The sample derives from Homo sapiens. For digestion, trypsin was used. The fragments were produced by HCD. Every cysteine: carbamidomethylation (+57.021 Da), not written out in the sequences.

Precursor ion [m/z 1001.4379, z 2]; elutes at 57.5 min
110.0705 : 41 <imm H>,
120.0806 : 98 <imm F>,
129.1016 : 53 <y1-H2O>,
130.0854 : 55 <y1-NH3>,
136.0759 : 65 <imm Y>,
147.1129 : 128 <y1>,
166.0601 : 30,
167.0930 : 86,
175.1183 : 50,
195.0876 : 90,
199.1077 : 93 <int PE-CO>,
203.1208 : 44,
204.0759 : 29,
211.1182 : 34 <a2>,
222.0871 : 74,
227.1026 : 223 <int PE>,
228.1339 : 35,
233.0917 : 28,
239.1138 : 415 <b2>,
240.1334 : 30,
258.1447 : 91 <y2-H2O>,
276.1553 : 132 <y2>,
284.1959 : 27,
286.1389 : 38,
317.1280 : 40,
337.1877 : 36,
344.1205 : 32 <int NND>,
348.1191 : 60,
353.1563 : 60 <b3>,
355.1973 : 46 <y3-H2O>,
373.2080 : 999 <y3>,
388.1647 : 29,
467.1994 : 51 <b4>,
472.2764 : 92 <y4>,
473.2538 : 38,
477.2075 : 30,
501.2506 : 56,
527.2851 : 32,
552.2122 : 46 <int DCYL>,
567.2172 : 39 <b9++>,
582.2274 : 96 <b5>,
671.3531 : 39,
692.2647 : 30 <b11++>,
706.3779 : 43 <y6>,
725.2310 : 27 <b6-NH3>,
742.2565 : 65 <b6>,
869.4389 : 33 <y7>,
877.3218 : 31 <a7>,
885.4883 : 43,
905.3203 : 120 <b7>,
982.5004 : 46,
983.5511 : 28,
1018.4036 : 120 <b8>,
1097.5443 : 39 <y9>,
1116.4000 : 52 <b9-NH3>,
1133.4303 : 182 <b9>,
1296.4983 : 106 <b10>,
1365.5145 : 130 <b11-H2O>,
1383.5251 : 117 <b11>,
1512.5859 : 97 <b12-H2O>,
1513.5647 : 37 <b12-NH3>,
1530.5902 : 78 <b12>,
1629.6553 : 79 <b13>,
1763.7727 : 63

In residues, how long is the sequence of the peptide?
16 residues.

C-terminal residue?
Lysine [K].

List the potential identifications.
1. THNNDCYLDYSFVPEK | firm

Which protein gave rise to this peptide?
Oxygen-regulated protein 1 (RP1, P56715), residues 283 to 298.

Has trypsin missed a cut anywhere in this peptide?
Missed sites: 0.

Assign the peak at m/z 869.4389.
Peak m/z 869.4389 -> y7: the last 7 residues (YSFVPEK), charge 1+.